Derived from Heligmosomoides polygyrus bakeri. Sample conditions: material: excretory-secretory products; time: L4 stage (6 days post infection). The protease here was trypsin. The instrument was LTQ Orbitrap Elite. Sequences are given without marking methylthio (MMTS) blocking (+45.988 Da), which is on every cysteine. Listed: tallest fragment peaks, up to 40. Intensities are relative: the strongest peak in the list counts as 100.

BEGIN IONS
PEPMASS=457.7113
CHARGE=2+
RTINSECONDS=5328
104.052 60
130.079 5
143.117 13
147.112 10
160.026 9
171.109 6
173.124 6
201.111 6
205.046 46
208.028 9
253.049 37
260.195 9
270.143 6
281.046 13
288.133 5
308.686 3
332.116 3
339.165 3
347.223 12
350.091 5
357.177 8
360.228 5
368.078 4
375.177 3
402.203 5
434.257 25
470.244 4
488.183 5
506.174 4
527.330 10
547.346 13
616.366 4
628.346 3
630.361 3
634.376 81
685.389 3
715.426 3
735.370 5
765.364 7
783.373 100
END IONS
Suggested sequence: MCSLSSLK 0.80; or MCSISSLK 0.20
Leucine and isoleucine cannot be told apart here.
Identified fragments for the first candidate:
783.37,y_7
634.38,y_6
104.05,immonium M
253.05,a_2
434.26,y_4
281.05,b_2
547.35,y_5
347.22,y_3
147.11,y_1
260.20,y_2
765.36,y_7-H2O
368.08,b_3
616.37,y_6-H2O
308.69,y_6-H2O^2+